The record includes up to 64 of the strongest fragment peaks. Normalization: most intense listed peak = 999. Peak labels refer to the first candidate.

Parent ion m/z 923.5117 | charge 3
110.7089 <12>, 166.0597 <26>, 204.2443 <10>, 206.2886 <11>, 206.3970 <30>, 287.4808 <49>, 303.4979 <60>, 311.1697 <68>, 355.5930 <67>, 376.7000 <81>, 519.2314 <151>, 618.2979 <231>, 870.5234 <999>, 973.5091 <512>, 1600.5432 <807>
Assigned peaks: {"870.52": "y8", "166.06": "b1 +(fo)-H", "519.23": "b5", "618.30": "b6 +V", "973.51": "b9 +LEI", "311.17": "int. NPV"}
Candidate sequences:
1. (fo)-HAPNAVLEIITNPVNSTVPIAVETLK | 0.35
Measured neutral mass: 2767.513 Da

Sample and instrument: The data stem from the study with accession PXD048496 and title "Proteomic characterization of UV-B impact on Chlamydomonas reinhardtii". Sample origin: Chlamydomonas reinhardtii. The enzyme used for digestion was trypsin. Source instrument: Q Exactive HF.